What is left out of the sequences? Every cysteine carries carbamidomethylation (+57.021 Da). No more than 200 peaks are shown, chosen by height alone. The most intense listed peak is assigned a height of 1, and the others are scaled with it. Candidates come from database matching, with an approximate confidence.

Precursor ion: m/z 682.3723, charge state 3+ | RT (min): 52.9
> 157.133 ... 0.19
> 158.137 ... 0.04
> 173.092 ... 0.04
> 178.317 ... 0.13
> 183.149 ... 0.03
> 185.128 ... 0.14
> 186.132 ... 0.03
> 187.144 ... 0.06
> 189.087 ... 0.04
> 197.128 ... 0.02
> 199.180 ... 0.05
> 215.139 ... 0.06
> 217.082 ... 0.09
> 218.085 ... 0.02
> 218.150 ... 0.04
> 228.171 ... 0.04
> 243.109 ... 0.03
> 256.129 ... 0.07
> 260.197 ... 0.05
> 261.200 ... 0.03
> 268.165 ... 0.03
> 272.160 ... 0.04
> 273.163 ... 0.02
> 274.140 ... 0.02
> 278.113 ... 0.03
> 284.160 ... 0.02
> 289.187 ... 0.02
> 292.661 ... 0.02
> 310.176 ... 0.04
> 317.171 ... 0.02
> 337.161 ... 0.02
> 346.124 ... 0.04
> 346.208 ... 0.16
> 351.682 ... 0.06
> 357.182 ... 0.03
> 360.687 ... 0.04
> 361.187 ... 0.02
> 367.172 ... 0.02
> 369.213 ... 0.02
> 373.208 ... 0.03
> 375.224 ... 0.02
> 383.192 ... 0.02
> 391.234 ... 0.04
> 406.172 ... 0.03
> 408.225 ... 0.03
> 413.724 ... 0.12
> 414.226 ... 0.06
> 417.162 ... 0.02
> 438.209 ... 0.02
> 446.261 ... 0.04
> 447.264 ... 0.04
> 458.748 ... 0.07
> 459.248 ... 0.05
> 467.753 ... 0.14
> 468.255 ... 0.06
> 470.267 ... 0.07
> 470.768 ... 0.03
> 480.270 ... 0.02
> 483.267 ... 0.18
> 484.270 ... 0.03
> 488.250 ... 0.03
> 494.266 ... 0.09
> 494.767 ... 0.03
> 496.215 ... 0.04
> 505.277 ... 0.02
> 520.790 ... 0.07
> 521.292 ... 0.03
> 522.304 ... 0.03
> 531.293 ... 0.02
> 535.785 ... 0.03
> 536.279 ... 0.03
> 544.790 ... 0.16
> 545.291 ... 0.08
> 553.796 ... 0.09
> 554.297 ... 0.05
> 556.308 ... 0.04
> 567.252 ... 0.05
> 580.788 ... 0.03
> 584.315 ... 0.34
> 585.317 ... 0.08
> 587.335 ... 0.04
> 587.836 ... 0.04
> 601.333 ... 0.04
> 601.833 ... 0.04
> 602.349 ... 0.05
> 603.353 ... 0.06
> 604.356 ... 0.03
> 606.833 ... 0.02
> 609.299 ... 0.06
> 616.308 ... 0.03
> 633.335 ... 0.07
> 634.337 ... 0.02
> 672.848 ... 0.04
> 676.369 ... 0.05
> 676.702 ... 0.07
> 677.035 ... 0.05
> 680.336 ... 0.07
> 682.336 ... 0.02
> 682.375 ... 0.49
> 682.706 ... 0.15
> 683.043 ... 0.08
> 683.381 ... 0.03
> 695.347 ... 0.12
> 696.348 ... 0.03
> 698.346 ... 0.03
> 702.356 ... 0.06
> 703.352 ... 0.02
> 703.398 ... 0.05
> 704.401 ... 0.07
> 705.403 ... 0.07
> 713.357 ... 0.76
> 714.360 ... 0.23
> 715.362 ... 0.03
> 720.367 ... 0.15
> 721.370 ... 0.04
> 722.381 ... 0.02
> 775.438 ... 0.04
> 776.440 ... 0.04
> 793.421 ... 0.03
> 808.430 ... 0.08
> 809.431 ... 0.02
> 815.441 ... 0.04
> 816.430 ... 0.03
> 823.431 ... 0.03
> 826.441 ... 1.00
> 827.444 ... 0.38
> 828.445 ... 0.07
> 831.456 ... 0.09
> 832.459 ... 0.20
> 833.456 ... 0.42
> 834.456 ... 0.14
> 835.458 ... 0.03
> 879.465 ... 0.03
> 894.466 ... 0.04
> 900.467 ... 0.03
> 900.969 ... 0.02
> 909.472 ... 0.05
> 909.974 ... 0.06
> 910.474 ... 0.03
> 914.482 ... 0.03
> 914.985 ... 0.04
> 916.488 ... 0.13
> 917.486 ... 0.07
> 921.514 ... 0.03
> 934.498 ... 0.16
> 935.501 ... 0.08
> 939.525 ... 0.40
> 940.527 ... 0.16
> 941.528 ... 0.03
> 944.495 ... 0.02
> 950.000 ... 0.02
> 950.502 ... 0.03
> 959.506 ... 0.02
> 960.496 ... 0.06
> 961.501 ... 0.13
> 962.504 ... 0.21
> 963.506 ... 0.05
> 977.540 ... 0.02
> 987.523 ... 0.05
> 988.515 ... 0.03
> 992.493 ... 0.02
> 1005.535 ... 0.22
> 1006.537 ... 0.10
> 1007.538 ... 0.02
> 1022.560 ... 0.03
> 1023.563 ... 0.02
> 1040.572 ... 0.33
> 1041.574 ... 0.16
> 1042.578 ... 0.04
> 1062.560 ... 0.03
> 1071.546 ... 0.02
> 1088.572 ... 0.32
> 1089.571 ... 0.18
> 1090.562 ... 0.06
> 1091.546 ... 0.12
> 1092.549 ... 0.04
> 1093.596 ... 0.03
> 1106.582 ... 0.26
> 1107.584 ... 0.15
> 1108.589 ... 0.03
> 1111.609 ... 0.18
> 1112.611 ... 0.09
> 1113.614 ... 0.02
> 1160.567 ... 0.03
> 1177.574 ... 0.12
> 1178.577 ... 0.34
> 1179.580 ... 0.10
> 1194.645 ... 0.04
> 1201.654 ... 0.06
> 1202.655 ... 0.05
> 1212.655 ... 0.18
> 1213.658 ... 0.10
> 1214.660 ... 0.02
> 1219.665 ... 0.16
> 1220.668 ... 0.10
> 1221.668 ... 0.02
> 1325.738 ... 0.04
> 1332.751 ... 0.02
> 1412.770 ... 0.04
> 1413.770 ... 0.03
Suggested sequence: KVYNQSLTATLIETHGAAK, probability 99%
PTMs: none
Monoisotopic mass: 2044.0953 Da
Mass error: -0.1 ppm
Observed mass: 2044.095 Da
Marked peaks:
ion	m/z
int TA	173.092
int LT-CO	187.144
int LT-H2O	197.128
int LT	215.139
y2	218.150
b2	228.171
int NQ	243.109
int TAT-H2O	256.129
y3-NH3	272.160
int TAT	274.140
int YN	278.113
y3	289.187
y6 2+	292.661
b5 2+	317.171
int HGAA	337.161
y4	346.208
b6-H2O 2+	351.682
y7 2+	357.182
b6 2+	360.687
b6 2+ 13C	361.187
int THGA	367.172
int SLTA	373.208
b3	391.234
int YNQ	406.172
b7-H2O 2+	408.225
y8 2+	413.724
y8 2+ 13C	414.226
b8-H2O 2+	458.748
b8-H2O 2+ 13C	459.248
b8 2+	467.753
b8 2+ 13C	468.255
y9 2+	470.267
y9 2+ 13C	470.768
y5	483.267
y5 13C	484.270
b4-NH3	488.250
b9-H2O 2+	494.266
b9-H2O 2+ 13C	494.767
b4	505.277
y10 2+	520.790
y10 2+ 13C	521.292
b10-H2O 2+	544.790
b10-H2O 2+ 13C	545.291
b10 2+	553.796
b10 2+ 13C	554.297
y11 2+	556.308
y6	584.315
y6 13C	585.317
b11-H2O 2+	601.333
b11-H2O 2+ 13C	601.833
y12 2+	606.833
b5-NH3	616.308
b5	633.335
b5 13C	634.337
parent-H2O 3+	676.369
parent-H2O 3+ 13C	676.702
parent-H2O 3+ 13C2	677.035
parent 3+	682.375
parent 3+ 13C	682.706
parent 3+ 13C2	683.043
parent 3+ 13C3	683.381
y7-H2O	695.347
y7-H2O 13C	696.348
b6-H2O	702.356
y7	713.357
y7 13C	714.360
y7 13C2	715.362
b6	720.367
b6 13C	721.370
y8-H2O	808.430
y8-H2O 13C	809.431
b7-H2O	815.441
b7-NH3	816.430
y8	826.441
y8 13C	827.444
y8 13C2	828.445
b7	833.456
b7 13C	834.456
b7 13C2	835.458
y17-H2O 2+	900.467
y17-H2O 2+ 13C	900.969
y17 2+	909.472
y17 2+ 13C	909.974
y17 2+ 13C2	910.474
b17 2+	914.482
b17 2+ 13C	914.985
b8-H2O	916.488
b8-H2O 13C	917.486
y9-H2O	921.514
b8	934.498
b8 13C	935.501
y9	939.525
y9 13C	940.527
y9 13C2	941.528
b18 2+	950.000
y18-NH3 2+	950.502
a9	977.540
b9-H2O	987.523
b9	1005.535
b9 13C	1006.537
b9 13C2	1007.538
y10-H2O	1022.560
y10-H2O 13C	1023.563
y10	1040.572
y10 13C	1041.574
y10 13C2	1042.578
b10-H2O	1088.572
b10-H2O 13C	1089.571
y11-H2O	1093.596
b10	1106.582
b10 13C	1107.584
b10 13C2	1108.589
y11	1111.609
y11 13C	1112.611
y11 13C2	1113.614
y12-H2O	1194.645
b11-H2O	1201.654
b11-H2O 13C	1202.655
y12	1212.655
y12 13C	1213.658
y12 13C2	1214.660
b11	1219.665
b11 13C	1220.668
b11 13C2	1221.668
y13	1325.738
b12	1332.751
y14	1412.770
y14 13C	1413.770
Further peaks fit a co-eluting peptide: ALSEEGATGVADLK (2+, m/z 680.85): b2 185.128, y2 260.197, y3 375.224, y4 446.261, y6 602.349, y7 703.398, y9 831.456, y10 960.496

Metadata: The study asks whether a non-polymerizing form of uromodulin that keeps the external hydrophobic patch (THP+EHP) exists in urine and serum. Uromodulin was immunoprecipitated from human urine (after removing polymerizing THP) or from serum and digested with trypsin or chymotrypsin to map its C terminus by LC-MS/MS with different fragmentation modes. The sample: organism: Homo sapiens; method: Orbitrap Fusion Lumos, trypsin digest, EThcD. The sample was digested using trypsin. Fragmentation was done with HCD.